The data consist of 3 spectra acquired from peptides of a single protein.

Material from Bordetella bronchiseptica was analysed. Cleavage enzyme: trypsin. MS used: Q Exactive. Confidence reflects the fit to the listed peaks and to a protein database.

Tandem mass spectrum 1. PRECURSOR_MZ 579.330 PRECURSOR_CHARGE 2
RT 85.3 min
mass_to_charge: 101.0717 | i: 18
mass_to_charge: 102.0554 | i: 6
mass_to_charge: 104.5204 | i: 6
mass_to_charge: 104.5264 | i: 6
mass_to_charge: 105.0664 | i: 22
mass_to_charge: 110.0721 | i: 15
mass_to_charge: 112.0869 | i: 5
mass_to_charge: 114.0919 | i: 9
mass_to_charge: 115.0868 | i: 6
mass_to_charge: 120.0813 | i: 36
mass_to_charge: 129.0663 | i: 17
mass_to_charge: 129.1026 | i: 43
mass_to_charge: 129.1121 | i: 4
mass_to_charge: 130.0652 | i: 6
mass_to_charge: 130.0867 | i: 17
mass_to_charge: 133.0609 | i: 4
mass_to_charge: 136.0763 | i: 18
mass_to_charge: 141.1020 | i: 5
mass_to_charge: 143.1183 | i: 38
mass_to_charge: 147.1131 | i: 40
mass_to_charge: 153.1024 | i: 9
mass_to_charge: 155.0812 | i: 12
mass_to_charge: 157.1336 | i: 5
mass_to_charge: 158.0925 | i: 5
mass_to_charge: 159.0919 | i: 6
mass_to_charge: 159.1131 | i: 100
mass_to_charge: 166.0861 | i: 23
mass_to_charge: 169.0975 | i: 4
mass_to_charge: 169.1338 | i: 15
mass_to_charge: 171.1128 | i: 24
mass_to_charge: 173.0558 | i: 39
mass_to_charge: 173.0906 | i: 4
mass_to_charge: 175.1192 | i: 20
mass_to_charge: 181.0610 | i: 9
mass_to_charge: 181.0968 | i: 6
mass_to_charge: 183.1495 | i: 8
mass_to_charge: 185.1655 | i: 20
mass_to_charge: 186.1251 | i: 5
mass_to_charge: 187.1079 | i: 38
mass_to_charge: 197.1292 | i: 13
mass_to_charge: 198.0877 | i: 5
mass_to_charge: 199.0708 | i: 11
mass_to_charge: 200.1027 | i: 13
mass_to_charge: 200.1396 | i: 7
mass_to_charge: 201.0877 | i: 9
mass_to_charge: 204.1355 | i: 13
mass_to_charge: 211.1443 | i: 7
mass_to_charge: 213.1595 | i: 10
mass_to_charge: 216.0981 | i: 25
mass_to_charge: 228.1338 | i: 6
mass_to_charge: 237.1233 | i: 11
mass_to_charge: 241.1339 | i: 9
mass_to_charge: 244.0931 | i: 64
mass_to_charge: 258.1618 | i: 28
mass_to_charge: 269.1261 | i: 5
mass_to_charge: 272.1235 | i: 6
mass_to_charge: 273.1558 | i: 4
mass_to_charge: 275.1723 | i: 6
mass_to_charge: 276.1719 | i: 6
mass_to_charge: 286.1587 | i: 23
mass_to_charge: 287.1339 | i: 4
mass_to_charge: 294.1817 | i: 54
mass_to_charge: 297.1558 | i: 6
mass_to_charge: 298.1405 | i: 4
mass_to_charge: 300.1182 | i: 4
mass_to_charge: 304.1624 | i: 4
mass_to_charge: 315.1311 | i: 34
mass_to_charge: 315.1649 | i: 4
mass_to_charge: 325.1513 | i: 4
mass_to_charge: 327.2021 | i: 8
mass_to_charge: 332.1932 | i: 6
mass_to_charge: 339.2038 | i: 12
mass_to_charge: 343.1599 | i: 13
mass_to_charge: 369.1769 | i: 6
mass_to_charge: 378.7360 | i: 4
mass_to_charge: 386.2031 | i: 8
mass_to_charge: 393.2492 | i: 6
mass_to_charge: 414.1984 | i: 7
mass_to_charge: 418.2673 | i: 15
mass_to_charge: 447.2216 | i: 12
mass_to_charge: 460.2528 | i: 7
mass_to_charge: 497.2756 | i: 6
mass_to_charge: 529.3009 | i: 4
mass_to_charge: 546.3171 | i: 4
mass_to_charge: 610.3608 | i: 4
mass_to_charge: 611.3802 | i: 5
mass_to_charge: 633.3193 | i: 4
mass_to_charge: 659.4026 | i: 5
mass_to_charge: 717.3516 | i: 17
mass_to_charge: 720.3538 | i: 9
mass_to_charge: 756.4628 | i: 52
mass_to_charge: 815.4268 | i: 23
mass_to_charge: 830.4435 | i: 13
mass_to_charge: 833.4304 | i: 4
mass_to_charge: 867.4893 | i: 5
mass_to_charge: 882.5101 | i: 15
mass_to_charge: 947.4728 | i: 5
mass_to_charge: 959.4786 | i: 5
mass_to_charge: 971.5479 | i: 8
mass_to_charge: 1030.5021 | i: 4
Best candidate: SVSQPLQTGIK (secure)
Interpreted peaks:
- y1, 147.11
- y4, 418.27
- y5, 546.32
- y6, 659.40
- y7, 756.46
- y7(2+), 378.74
- y9, 971.55
- b2, 187.11
- y1-H2O, 129.10
- y1-NH3, 130.09
- y5-NH3, 529.30
- y8-NH3, 867.49
- b2-H2O, 169.10
- a2, 159.11
- internal-QTG-H2O, 269.13
- internal-QTG, 287.13
- internal-VSQ-H2O, 297.16
- internal-VSQ, 315.16
- internal-QPL, 339.20
- internal-PLQTG, 497.28
- internal-PLQTGI, 610.36
- imm. Q, 101.07

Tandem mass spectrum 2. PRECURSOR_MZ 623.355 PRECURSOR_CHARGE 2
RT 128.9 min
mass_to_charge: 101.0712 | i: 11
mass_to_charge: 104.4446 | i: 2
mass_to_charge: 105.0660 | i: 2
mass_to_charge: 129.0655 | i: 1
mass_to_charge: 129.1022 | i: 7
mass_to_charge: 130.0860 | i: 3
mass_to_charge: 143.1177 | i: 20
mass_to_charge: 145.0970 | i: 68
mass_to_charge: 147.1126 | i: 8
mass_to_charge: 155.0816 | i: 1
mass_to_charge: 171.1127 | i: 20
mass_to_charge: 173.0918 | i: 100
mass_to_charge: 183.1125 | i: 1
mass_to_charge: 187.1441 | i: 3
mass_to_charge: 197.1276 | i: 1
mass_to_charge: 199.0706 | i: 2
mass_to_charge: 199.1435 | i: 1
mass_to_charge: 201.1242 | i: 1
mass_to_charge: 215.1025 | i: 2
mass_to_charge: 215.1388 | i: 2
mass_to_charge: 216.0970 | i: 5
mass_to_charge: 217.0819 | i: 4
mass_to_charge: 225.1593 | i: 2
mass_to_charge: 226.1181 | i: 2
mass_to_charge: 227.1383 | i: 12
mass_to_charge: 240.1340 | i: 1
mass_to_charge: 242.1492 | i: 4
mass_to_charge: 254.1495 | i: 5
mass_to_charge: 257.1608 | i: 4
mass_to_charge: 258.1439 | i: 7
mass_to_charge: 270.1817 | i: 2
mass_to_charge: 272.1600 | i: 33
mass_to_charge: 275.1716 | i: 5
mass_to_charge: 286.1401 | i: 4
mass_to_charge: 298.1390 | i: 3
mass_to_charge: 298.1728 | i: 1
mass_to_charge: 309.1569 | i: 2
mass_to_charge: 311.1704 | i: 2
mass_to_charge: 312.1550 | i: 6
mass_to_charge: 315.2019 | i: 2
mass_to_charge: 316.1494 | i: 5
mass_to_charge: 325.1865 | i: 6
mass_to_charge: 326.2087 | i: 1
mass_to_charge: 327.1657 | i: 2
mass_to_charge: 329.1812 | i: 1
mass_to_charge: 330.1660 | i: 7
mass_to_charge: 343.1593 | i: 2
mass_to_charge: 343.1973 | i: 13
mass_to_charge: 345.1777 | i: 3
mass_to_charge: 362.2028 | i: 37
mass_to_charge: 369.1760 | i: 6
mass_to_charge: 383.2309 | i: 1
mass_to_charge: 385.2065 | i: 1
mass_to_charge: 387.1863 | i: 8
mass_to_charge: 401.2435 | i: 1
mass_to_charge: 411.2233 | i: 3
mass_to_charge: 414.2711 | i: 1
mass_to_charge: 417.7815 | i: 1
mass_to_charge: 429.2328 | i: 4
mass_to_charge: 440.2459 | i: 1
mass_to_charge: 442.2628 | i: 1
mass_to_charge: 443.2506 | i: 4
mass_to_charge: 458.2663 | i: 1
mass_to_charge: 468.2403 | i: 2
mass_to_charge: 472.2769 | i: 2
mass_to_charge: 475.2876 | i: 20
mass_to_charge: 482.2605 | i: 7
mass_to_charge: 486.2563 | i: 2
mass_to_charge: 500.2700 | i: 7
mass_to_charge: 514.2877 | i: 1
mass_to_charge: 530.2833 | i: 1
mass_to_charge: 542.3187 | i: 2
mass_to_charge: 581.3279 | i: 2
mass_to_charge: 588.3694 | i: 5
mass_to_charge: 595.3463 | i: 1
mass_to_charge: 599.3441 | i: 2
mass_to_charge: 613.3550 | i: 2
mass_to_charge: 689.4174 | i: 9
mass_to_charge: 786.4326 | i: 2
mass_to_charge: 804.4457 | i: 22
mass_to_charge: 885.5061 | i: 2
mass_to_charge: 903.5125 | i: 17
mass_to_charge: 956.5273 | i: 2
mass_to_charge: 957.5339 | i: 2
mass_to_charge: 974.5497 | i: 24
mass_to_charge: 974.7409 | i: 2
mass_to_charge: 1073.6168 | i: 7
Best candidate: TAVAVDTIISQK (secure)
Interpreted peaks:
- y1, 147.11
- y2, 275.17
- y3, 362.20
- y4, 475.29
- y5, 588.37
- y6, 689.42
- y7, 804.45
- y8, 903.51
- y9, 974.55
- y10, 1073.62
- b2, 173.09
- b3, 272.16
- b4, 343.20
- b5, 442.26
- y1-H2O, 129.10
- y1-NH3, 130.09
- y2-H2O, 257.16
- y2-NH3, 258.14
- y3-NH3, 345.18
- y7-H2O, 786.43
- y8-H2O, 885.51
- y8-H2O(2+), 443.25
- b2-H2O, 155.08
- b3-H2O, 254.15
- b4-H2O, 325.19
- a2, 145.10
- a4, 315.20
- a5, 414.27
- internal-AV-CO, 143.12
- internal-AV, 171.11
- internal-IS-H2O, 183.11
- internal-TI-CO, 187.14
- internal-TI-H2O, 197.13
- internal-DT-H2O, 199.07
- internal-IS, 201.12
- internal-VD, 215.10
- internal-TI, 215.14
- internal-SQ, 216.10
- internal-DT, 217.08
- internal-AVA, 242.15
- internal-VAV, 270.18
- internal-AVD, 286.14
- internal-VDT-H2O, 298.14
- internal-ISQ-H2O, 311.17
- internal-DTI-H2O, 312.16
- internal-VDT, 316.15
- internal-ISQ, 329.18
- internal-DTI, 330.17
- internal-VAVD, 385.21
- internal-AVDT, 387.19
- internal-VDTI, 429.23
- imm. Q, 101.07

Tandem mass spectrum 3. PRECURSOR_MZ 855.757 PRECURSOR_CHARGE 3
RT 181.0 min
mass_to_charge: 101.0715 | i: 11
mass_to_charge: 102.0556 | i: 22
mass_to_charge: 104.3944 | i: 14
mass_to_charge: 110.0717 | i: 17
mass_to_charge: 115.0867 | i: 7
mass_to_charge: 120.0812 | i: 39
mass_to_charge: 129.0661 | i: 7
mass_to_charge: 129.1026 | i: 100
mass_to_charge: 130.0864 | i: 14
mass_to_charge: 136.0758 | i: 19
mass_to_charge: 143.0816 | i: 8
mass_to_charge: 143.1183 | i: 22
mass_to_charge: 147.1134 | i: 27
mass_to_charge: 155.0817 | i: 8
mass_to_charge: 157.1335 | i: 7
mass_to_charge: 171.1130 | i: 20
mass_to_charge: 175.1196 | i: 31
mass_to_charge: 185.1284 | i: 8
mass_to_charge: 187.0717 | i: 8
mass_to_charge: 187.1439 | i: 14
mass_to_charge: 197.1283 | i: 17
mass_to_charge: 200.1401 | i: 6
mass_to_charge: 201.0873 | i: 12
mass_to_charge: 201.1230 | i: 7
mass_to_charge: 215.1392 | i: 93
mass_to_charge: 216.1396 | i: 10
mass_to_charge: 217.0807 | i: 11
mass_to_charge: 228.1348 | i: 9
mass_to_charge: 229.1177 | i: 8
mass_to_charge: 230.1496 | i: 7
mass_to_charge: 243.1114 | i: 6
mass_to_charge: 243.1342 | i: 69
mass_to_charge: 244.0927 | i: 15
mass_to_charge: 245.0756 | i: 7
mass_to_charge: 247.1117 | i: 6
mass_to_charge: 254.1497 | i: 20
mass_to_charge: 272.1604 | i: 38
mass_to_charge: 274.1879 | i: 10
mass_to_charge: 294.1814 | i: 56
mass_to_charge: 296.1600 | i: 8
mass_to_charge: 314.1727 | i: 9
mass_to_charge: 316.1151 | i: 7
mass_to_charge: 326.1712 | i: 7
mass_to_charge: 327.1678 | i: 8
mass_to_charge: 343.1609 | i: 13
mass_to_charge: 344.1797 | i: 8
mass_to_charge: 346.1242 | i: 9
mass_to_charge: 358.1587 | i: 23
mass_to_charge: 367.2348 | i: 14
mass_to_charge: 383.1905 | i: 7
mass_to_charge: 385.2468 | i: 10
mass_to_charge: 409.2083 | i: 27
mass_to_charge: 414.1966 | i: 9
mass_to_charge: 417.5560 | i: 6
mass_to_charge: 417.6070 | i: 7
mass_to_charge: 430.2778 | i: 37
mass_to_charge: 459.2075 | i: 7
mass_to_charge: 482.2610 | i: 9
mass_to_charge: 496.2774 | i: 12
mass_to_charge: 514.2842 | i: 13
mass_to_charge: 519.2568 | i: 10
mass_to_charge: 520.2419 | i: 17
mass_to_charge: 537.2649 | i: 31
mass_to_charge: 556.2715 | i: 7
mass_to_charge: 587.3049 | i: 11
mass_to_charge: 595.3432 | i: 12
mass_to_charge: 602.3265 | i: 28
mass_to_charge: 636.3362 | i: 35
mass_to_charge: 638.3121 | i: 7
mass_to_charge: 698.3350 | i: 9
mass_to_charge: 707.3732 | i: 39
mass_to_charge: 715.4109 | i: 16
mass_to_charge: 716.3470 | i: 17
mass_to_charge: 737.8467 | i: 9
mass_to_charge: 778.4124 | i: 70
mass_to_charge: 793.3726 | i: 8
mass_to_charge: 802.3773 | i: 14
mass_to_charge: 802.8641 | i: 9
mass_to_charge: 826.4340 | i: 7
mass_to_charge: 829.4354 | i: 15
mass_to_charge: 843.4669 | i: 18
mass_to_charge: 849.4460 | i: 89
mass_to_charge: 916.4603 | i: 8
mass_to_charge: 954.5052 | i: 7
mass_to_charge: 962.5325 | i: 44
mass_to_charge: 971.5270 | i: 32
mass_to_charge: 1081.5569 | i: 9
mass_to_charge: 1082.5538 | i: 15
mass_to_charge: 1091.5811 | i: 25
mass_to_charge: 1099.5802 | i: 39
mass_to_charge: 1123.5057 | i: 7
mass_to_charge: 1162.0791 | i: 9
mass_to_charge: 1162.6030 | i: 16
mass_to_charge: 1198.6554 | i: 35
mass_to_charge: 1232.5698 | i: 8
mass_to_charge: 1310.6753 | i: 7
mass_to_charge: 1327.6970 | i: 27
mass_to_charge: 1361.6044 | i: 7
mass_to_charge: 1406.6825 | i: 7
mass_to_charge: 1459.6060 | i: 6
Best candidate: IEDTKELSKDDEAELAAAVQDFK (secure)
Interpreted peaks:
- y1, 147.11
- y2, 294.18
- y3, 409.21
- y4, 537.26
- y5, 636.34
- y6, 707.37
- y7, 778.41
- y8, 849.45
- y9, 962.53
- y10, 1091.58
- y11, 1162.60
- y13, 1406.68
- y21(2+), 1162.08
- b2, 243.13
- b3, 358.16
- b4, 459.21
- b5, 587.30
- b6, 716.35
- b7, 829.44
- b8, 916.46
- b13(2+), 737.85
- b14(2+), 802.38
- y1-H2O, 129.10
- y1-NH3, 130.09
- y4-H2O, 519.26
- y4-NH3, 520.24
- b6-H2O, 698.34
- b14-H2O(2+), 793.37
- a2, 215.14
- internal-AA-CO, 115.09
- internal-AA, 143.08
- internal-LA-CO, 157.13
- internal-LA, 185.13
- internal-VQ-CO, 200.14
- internal-EA, 201.09
- internal-LS, 201.12
- internal-DT, 217.08
- internal-VQ, 228.13
- internal-TK, 230.15
- internal-QD, 244.09
- internal-ED, 245.08
- internal-AEL-H2O, 296.16
- internal-AEL, 314.17
- internal-DEA, 316.12
- internal-VQD, 343.16
- internal-EDT, 346.12
- internal-AVQD, 414.20
- imm. Q, 101.07
- imm. E, 102.06
- imm. F, 120.08
Probably mixed in: GLTLEVQQQLGDGVVR, 2+, precursor 856.47. Ions: b2 171.11, y1 175.12, b3 272.16, y2 274.19, b4 385.25, y4 430.28, b5 514.28, y6 602.33, y7 715.41, y8 843.47, y9 971.53, y10 1099.58, y11 1198.66, y12 1327.70

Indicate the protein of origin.
ATP synthase subunit alpha (atpA, Q7WEM7).

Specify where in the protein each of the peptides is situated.
SVSQPLQTGIK (141-151), TAVAVDTIISQK (176-187), IEDTKELSKDDEAELAAAVQDFK (486-508).

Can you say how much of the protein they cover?
They account for 46 of the protein's 513 residues (9%).